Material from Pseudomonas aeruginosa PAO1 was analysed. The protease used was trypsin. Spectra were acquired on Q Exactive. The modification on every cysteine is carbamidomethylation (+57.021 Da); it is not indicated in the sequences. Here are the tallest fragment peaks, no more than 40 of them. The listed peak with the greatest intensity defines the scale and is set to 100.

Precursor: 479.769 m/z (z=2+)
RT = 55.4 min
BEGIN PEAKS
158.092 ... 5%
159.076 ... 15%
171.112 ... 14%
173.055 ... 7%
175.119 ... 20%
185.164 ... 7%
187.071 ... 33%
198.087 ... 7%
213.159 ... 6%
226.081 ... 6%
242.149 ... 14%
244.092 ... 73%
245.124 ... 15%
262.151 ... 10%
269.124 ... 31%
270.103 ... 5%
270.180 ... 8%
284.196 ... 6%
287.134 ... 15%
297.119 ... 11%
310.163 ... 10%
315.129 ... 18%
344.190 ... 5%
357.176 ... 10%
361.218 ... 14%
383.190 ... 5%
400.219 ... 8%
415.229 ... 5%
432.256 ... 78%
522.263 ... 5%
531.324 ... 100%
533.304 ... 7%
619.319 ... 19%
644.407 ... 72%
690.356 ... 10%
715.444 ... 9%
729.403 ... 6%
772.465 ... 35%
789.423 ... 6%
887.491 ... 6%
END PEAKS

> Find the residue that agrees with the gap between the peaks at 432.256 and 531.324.
The gap comes to 99.068. The residue that fits is valine (V), residue mass 99.068.

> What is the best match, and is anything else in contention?
- ADGALVAVSR - very strong, 99%

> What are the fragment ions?
175.119 (y1), 262.151 (y2), 361.218 (y3), 432.256 (y4), 531.324 (y5), 644.407 (y6), 715.444 (y7), 772.465 (y8), 887.491 (y9), 187.071 (b2), 244.092 (b3), 315.129 (b4), 158.092 (y1-NH3), 245.124 (y2-NH3), 344.190 (y3-NH3), 415.229 (y4-NH3), 226.081 (b3-H2O), 297.119 (b4-H2O), 159.076 (a2), 287.134 (a4), 171.112 (int(VA)), 173.055 (int(DG)), 185.164 (int(LV-CO)), 213.159 (int(LV)), 242.149 (int(GAL)), 270.180 (int(VAV)), 284.196 (int(ALV)), 357.176 (int(DGAL))

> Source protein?
DNA-directed RNA polymerase subunit beta' (rpoC, Q9HWC9), residues 969 to 978.